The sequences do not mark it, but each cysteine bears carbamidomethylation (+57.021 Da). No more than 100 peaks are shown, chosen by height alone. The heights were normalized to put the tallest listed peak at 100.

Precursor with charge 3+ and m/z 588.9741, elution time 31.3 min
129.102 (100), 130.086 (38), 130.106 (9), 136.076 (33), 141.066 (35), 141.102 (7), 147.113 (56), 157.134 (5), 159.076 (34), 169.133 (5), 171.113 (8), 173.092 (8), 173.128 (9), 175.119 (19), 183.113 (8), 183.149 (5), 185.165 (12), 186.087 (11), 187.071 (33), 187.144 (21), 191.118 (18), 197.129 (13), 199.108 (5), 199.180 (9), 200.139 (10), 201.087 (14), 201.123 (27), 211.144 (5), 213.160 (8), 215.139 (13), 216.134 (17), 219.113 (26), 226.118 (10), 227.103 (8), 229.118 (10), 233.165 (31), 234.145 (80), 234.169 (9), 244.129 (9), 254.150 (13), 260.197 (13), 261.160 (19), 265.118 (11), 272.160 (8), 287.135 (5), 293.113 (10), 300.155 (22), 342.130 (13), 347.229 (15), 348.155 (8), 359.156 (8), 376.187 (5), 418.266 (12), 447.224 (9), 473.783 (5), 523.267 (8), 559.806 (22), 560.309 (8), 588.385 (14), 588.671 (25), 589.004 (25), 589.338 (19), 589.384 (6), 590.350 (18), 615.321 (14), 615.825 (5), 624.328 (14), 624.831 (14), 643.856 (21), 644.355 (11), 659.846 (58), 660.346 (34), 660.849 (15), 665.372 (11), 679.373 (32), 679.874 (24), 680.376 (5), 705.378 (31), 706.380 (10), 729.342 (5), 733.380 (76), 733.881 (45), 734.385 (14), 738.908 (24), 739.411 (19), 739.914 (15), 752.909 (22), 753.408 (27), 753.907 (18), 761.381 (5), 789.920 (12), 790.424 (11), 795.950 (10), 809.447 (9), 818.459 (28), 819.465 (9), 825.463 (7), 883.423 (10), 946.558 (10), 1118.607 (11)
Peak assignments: 147.11 [y1 +K], 234.15 [y2 +S], 347.23 [y3 +I], 418.27 [y4 +A], 705.38 [y7 +DAT], 818.46 [y8 +I], 946.56 [y9 +K], 473.78 [y9 2+], 1118.61 [y11 +GD], 559.81 [y11 2+], 624.33 [y12 2+ +E], 659.85 [y13 2+ +A], 733.38 [y14 2+ +F], 789.92 [y15 2+ +I], 187.07 [b2 +AD], 300.16 [b3 +I], 447.22 [b4 +F], 129.10 [y1-H2O], 130.09 [y1-NH3], 216.13 [y2-H2O], 201.12 [y4-NH3 2+], 615.32 [y12-H2O 2+], 159.08 [a2], 272.16 [a3], 173.09 [int. AT], 191.12 [int. FA-CO], 201.09 [int. AE], 219.11 [int. FA], 229.12 [int. DI], 233.17 [int. IF-CO], 244.13 [int. DK], 261.16 [int. IF], 348.16 [int. FAE], 359.16 [int. DATA], 376.19 [int. DIF], 130.11 [y1-H2O 13C], 234.17 [int. IF-CO 13C], 560.31 [y11 2+ 13C], 615.83 [y12-H2O 2+ 13C], 624.83 [y12 2+ 13C], 660.35 [y13 2+ 13C], 660.85 [y13 2+ 13C2], 706.38 [y7 13C], 733.88 [y14 2+ 13C], 734.39 [y14 2+ 13C2], 790.42 [y15 2+ 13C], 819.47 [y8 13C]
Assignment: ADIFAEGDKIDATAISK - 99%
Mods: none
Elemental formula: C77H125N19O28
Calculated mass: 1763.8941 Da
Mass error: +3.6 ppm
Bonds covered: 12 of 16
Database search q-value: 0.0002
Protein match: Large ribosomal subunit protein uL3 (rplC, C7GD05)

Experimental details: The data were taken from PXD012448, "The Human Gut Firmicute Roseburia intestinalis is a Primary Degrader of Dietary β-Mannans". In terms of species, the sample is from Roseburia intestinalis L1-82. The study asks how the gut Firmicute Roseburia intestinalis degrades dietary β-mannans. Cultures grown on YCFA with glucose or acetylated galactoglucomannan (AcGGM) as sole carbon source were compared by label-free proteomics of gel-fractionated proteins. Conditions of this sample: strain: L1-82; genome: PRJNA30005; medium: YCFA with 0.5% acetylated galactoglucomannan; time: mid-exponential phase. Enzymatic digestion was performed using trypsin. Precursors were fragmented using HCD; instrument: Q Exactive.